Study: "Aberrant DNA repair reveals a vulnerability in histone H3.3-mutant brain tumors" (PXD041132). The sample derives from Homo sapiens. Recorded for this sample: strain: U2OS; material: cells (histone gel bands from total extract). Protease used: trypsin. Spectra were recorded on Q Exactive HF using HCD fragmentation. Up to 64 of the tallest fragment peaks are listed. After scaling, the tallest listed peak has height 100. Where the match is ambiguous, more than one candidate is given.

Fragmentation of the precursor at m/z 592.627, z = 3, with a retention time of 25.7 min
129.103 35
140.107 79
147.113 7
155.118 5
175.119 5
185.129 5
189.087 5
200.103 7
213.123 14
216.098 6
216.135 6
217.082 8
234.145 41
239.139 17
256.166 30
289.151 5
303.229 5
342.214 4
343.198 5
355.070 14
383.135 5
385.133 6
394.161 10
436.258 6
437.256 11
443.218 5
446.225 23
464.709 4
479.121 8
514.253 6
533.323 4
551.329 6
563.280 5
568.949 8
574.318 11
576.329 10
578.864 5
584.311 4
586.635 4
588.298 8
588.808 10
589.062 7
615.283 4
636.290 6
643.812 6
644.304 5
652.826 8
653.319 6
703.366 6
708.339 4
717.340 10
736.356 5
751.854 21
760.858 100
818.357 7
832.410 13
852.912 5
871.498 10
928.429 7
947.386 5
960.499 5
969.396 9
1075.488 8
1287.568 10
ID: AK(prop)SEENTKEEKPDSK 0.90
Modifications: propionylation on K2
Calculated mass: 1774.8585 Da
Neutral mass: 1774.859 Da
Order not shown by the fragments: N6-T7, P12-D13
Assigned peaks:
147.11,y1
234.15,y2
446.23,y4
574.32,y5
703.37,y6
832.41,y7
960.50,y8
588.30,y10++
652.83,y11++
717.34,y12++
760.86,y13++
852.91,y14++
568.95,y14+++
256.17,b2
343.20,b3
129.10,y1-H2O
216.14,y2-H2O
643.81,y11-H2O++
644.30,y11-NH3++
708.34,y12-H2O++
751.85,y13-H2O++
239.14,b2-NH3
189.09,int SE-CO
216.10,int NT
217.08,int SE